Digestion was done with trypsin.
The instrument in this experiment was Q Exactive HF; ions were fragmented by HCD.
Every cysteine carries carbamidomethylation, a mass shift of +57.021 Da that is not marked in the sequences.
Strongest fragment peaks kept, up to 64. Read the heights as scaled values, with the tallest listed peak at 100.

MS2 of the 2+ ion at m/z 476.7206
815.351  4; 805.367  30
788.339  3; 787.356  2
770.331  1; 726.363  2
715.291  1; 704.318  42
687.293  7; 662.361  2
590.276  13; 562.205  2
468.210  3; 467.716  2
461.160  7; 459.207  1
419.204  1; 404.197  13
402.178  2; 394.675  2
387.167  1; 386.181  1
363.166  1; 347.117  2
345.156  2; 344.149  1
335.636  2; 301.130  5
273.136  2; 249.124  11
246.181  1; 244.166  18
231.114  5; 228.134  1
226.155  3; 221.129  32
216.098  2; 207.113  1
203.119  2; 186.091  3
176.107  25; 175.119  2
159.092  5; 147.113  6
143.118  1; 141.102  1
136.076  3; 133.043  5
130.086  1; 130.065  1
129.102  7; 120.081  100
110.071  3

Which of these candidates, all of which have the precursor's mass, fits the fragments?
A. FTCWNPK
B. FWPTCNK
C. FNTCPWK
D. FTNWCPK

Candidate D. b and y ions matched: 5 for A, 2 for B, 4 for C and 8 for D.

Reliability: 99%
Peak assignments: {"120.081": "imm F", "129.102": "y1-H2O", "130.086": "y1-NH3", "133.043": "imm C(cam)", "147.113": "y1", "159.092": "imm W", "216.098": "int(TN)", "221.129": "a2", "226.155": "y2-H2O", "231.114": "b2-H2O", "244.166": "y2", "249.124": "b2", "273.136": "int(NW-CO)", "301.130": "int(NW)", "344.149": "y5-NH3++", "345.156": "b3-H2O", "347.117": "int(WC)", "363.166": "b3", "387.167": "y3-NH3", "394.675": "y6-NH3++", "402.178": "int(TNW)", "404.197": "y3", "461.160": "int(NWC)", "467.716": "p-H2O++", "468.210": "p-NH3++", "562.205": "int(TNWC)", "590.276": "y4", "687.293": "y5-NH3", "704.318": "y5", "787.356": "y6-H2O", "788.339": "y6-NH3", "805.367": "y6"}